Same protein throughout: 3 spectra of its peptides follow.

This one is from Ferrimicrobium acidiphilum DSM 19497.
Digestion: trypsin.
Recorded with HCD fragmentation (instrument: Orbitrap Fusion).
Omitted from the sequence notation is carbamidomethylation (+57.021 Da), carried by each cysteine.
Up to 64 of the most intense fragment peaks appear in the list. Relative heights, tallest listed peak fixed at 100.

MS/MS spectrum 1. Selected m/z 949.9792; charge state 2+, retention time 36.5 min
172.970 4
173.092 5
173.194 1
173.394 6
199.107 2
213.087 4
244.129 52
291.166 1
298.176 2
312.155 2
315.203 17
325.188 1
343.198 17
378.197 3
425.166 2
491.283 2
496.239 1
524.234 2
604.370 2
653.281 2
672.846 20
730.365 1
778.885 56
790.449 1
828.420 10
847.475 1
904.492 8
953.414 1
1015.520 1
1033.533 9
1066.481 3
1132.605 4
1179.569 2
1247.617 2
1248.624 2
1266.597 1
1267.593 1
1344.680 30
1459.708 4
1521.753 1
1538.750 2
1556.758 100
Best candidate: TAAVPDPDVEGGWILSGSK
Confidence: firm
Annotated peaks: y3 (291.166); y4 (378.197); y5 (491.283); y6 (604.370); y7 (790.449); y8 (847.475); y9 (904.492); y10 (1033.533); y11 (1132.605); y12 (1247.617); y13 (1344.680); y13++ (672.846); y14 (1459.708); y14++ (730.365); y15 (1556.758); y15++ (778.885); y16++ (828.420); b2 (173.092); b3 (244.129); b4 (343.198); b15 (1521.753); y10-H2O (1015.520); y15-H2O (1538.750); b4-H2O (325.188); a4 (315.203); int(PD) (213.087); int(VPD) (312.155); int(PDPD) (425.166); int(PDPDV) (524.234); int(PDPDVE) (653.281); y12 isotope (1248.624)

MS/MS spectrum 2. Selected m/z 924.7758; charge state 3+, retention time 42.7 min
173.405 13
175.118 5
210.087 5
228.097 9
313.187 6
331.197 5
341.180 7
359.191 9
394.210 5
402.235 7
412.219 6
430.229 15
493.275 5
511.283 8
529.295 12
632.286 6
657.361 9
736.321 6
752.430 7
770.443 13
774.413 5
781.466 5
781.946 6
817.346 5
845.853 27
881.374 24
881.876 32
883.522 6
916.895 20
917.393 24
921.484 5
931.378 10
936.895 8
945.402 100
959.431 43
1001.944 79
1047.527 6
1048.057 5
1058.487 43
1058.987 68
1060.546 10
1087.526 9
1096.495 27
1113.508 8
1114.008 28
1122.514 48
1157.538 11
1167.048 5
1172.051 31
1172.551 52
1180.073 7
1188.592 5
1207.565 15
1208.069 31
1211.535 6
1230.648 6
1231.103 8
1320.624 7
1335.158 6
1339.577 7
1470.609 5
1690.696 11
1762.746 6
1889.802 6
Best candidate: ASSLAVQLLGAAGYMQDHPTEMYYR
Confidence: firm
Annotated peaks: y1 (175.118); y4 (632.286); y7 (959.431); y8 (1096.495); y9 (1211.535); y10 (1339.577); y11 (1470.609); y12++ (817.346); y13 (1690.696); y13++ (845.853); y14++ (881.374); y15++ (916.895); y16 (1889.802); y16++ (945.402); y17++ (1001.944); y18++ (1058.487); y19++ (1122.514); y20++ (1172.051); y21++ (1207.565); b4 (359.191); b5 (430.229); b6 (529.295); b7 (657.361); b8 (770.443); b9 (883.522); y16-NH3++ (936.895); y19-H2O++ (1113.508); y19-NH3++ (1114.008); b3-H2O (228.097); b4-H2O (341.180); b5-H2O (412.219); b6-H2O (511.283); b8-H2O (752.430); a4 (331.197); a5 (402.235); int(LGAA) (313.187); y14++ isotope (881.876); y15++ isotope (917.393); y18++ isotope (1058.987); y20++ isotope (1172.551); y21++ isotope (1208.069)

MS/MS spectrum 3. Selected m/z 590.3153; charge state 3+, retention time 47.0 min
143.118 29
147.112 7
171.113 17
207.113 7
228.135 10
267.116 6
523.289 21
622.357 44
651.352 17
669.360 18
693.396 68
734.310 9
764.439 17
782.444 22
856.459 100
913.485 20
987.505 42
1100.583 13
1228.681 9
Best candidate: GLGLAEGALMYAVNYVK
Confidence: firm
Annotated peaks: y1 (147.112); y4 (523.289); y5 (622.357); y6 (693.396); y7 (856.459); y8 (987.505); y9 (1100.583); b2 (171.113); b3 (228.135); b8 (669.360); b9 (782.444); b10 (913.485); b8-H2O (651.352); b9-H2O (764.439); a2 (143.118)

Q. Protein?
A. Acyl-CoA dehydrogenase (mmgC3, A0A0D8FUZ2).

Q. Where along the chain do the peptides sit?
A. TAAVPDPDVEGGWILSGSK (138-156), GLGLAEGALMYAVNYVK (253-269), ASSLAVQLLGAAGYMQDHPTEMYYR (336-360).

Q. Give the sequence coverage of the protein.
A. The covered part amounts to 61 of 391 residues (16%).